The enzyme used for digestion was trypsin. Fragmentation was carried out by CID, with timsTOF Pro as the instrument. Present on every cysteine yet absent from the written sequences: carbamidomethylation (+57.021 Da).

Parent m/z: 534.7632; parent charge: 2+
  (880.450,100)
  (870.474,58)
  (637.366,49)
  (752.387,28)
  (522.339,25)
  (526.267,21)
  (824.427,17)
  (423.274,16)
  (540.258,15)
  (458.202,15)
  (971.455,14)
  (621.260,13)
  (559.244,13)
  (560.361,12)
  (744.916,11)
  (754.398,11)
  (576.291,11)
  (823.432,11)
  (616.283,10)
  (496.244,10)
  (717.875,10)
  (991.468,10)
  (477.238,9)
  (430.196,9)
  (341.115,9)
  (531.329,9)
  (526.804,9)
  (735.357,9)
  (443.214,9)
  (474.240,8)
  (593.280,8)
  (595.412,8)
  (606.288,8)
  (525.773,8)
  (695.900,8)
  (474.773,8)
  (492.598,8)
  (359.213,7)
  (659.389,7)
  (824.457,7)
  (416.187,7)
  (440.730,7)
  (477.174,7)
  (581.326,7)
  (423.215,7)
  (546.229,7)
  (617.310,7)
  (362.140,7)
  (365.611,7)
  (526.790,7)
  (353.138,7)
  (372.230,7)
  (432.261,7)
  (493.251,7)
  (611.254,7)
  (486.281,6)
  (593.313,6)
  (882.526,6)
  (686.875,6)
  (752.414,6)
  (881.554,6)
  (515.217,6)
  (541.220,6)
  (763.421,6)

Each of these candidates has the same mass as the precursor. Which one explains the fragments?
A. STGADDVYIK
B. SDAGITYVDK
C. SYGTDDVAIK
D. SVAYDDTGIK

A - STGADDVYIK. Count the b and y ions that match: 6 for A, 0 for B, 0 for C and 0 for D.

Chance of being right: 0.99
What each peak is: y8 880.450, y5 637.366, y6 752.387, y4 522.339, p-NH3++ 526.267, y7 823.432, y6-NH3 735.357, p-H2O++ 525.773, y8++ 440.730